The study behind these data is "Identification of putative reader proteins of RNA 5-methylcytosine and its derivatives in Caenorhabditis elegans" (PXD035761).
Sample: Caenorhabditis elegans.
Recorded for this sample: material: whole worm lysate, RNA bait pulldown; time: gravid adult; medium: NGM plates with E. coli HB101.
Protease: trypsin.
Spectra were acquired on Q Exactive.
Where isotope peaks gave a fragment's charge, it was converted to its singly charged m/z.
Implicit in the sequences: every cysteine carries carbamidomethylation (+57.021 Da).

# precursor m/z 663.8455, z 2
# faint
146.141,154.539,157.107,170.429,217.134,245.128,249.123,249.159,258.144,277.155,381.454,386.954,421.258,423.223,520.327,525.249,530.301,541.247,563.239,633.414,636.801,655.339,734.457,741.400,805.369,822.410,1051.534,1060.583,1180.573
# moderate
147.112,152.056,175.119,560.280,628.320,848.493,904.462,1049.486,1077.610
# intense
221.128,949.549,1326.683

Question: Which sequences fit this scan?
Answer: RLWGDIYFEK
Confidence: high, 99%
Close rivals: nothing close

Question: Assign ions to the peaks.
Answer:
- 147.112: y1+
- 258.144: y2-H2O+
- 423.223: y3+
- 628.320: b5+
- 741.400: b6+
- 904.462: b7+
- 1051.534: b8+
- 1180.573: b9+
- 1326.683: prec+

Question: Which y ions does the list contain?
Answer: y1 and y3.